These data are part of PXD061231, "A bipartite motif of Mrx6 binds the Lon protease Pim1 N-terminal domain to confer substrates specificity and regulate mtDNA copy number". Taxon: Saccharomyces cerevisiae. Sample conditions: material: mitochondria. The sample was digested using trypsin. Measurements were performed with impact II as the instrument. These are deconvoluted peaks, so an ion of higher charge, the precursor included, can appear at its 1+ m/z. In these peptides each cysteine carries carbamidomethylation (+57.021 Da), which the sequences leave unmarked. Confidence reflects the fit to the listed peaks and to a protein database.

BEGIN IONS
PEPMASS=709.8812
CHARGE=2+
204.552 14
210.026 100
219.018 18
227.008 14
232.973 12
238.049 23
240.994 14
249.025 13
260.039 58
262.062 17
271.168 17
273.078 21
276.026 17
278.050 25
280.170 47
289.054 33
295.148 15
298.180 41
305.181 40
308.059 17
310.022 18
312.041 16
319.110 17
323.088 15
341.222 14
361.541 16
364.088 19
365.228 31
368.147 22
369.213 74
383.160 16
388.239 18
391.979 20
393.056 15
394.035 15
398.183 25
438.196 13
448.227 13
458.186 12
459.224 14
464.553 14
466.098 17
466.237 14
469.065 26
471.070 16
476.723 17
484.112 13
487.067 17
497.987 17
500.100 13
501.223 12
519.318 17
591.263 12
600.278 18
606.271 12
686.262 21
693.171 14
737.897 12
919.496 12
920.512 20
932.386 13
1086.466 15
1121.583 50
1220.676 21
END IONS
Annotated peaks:
* 305.18 = y3
* 519.32 = y5
* 919.50 = y9
* 1121.58 = y11
* 1220.68 = y12
* 298.18 = b3
* 369.21 = b4
* 280.17 = b3-H2O
Best candidate: PTVAMTGELTLTGK (confidence 0.50); alternatively anything else (confidence 0.50)
Precursor neutral mass: 1417.748 Da